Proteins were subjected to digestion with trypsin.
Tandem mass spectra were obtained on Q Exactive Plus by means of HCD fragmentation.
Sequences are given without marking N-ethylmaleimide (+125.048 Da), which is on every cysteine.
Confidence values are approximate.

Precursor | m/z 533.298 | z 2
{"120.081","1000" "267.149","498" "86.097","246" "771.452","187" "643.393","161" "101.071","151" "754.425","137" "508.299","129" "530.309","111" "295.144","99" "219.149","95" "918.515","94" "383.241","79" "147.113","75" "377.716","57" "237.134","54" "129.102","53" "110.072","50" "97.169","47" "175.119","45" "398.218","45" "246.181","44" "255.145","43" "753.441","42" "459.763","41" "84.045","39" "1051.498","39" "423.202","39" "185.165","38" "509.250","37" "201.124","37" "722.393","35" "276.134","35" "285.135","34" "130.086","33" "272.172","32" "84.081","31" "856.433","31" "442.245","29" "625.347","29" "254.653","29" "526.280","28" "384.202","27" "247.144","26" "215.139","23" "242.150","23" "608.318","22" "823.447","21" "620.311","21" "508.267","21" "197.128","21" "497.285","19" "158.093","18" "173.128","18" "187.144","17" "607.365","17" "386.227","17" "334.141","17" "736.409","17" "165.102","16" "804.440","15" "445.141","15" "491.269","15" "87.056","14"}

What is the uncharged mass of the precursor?
The expression (m/z − 1.00728) × 2 evaluates to 1064.581 Da.

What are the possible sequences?
FFQLFHVK [0.99]

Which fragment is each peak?
ion	m/z
Q-NH3 immonium	84.045
K-NH3 immonium	84.081
L/I immonium	86.097
Q immonium	101.071
H immonium	110.072
F immonium	120.081
y1-H2O	129.102
y1-NH3	130.086
y1	147.113
int HV	237.134
int QL	242.150
y2	246.181
a2	267.149
int FQ	276.134
int FH	285.135
b2	295.144
y6-NH3²⁺	377.716
y3	383.241
int FHV	384.202
y6²⁺	386.227
int LFH	398.218
b3	423.202
y7²⁺	459.763
int LFHV	497.285
int QLFH	526.280
y4	530.309
y5	643.393
y6-NH3	754.425
y6	771.452
y7	918.515

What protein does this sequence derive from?
Amino acid transporter protein JHI-21 (JhI-21, Q9VKC2), residues 350 to 357.

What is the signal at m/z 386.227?
m/z 386.227 = y6²⁺; the last 6 residues (QLFHVK), charge 2+.